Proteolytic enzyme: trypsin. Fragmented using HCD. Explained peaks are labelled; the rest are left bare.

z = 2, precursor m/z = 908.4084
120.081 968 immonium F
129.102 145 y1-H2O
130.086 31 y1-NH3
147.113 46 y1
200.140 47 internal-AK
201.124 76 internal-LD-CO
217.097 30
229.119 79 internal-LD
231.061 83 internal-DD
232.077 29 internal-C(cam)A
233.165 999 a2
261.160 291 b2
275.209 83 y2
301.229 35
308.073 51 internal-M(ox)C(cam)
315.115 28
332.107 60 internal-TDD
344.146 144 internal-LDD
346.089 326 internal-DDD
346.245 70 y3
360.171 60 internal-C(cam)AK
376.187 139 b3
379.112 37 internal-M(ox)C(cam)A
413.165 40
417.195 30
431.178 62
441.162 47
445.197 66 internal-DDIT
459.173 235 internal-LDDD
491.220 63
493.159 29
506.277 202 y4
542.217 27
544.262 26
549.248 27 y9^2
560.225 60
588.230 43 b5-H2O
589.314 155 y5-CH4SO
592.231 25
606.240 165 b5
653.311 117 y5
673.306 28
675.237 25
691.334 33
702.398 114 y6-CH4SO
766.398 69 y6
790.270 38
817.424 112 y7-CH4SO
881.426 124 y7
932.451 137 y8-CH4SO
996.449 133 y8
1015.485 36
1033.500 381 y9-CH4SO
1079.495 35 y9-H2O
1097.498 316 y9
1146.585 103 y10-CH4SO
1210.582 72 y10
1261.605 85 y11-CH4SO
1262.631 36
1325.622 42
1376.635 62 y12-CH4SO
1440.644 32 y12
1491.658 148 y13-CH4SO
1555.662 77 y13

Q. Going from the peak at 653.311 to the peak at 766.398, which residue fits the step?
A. A gap of 113.087 fits leucine or isoleucine (L/I), residue mass 113.084.

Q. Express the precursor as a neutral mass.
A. 1814.802 Da, calculated as (m/z − 1.00728) × 2.

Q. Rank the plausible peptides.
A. FLDDDITDDIM(ox)C(cam)AKK
Estimated confidence: almost certain

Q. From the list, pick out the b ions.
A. b2, b3 and b5.

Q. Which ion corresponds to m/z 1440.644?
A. Ion: y12. m/z: 1440.644. Corresponds to the last 12 residues (DDITDDIMCAKK), charge 1+.